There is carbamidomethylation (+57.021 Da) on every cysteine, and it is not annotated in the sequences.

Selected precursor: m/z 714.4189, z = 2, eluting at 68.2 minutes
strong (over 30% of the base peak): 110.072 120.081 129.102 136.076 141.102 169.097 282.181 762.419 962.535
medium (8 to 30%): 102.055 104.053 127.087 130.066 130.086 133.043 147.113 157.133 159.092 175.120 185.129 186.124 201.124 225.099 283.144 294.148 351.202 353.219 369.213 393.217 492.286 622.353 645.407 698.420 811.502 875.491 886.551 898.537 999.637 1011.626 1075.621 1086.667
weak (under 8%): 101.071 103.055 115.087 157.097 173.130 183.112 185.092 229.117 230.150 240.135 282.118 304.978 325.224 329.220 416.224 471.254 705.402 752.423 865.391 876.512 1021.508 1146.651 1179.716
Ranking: {"LAPALSLGNVVVM[+15.9949]K": "99%"}
Theoretical neutral mass: 1426.8218 Da | Precursor mass error: +1.0 ppm | Bond coverage: 11 of 13 | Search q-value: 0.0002 | Protein: aldehyde dehydrogenase (NAD(+)) (DPMN_103504, A0A9D4HA63) | Residues: 199-212 | Species: Dreissena polymorpha | Measured neutral mass: 1426.823 Da
Annotation:
  104.05 M immonium
  129.10 y1-H2O
  130.09 y1-NH3
  147.11 y1
  157.13 a2
  185.13 b2
  230.15 y2-CH4SO
  240.14 APA internal
  282.18 b3
  294.15 y2
  325.22 a4
  329.22 y3-CH4SO
  353.22 b4
  369.21 PALS internal
  393.22 y3
  492.29 y4
  622.35 y12 2+
  698.42 y7-CH4SO
  705.40 y6
  762.42 y7
  811.50 y8-CH4SO
  875.49 y8
  898.54 y9-CH4SO
  962.54 y9
  1011.63 y10-CH4SO
  1075.62 y10
  1146.65 y11
  1179.72 y12-CH4SO

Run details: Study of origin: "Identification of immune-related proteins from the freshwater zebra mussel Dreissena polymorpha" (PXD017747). Sample source (organism): Dreissena polymorpha. Proteolytic enzyme: trypsin. Analysis was carried out on Q Exactive HF.